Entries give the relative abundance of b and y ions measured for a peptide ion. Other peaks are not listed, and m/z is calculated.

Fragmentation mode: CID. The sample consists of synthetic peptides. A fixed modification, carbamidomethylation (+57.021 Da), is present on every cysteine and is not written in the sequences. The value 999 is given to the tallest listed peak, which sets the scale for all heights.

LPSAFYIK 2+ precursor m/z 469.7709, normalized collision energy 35
211.14 90 b2
364.70 10 y6(2+)
413.23 999 y7(2+)
423.26 10 y3
570.33 30 y4
641.37 30 y5
679.34 10 b6
728.40 240 y6
792.43 10 b7
825.45 120 y7

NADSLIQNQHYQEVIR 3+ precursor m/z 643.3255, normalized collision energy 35
186.09 20 b2
301.11 30 b3
387.27 10 y3
388.15 30 b4
472.75 40 y7(2+)
501.23 80 b5
516.31 20 y4
536.78 30 y8(2+)
561.27 20 b10(2+)
593.80 190 y9(2+)
614.31 80 b6
657.83 290 y10(2+)
706.83 20 b12(2+)
714.37 679 y11(2+)
742.37 40 b7
770.92 200 y12(2+)
807.44 20 y6
814.43 440 y13(2+)
820.89 20 b14(2+)
856.42 10 b8
871.94 999 y14(2+)
877.43 80 b15(2+)
907.46 30 y15(2+)

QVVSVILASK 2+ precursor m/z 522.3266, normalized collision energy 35
228.13 20 b2
234.14 20 y2
305.18 30 y3
408.76 110 y8(2+)
418.27 50 y4
513.30 999 b5
531.35 110 y5
630.42 30 y6
717.45 70 y7
816.52 70 y8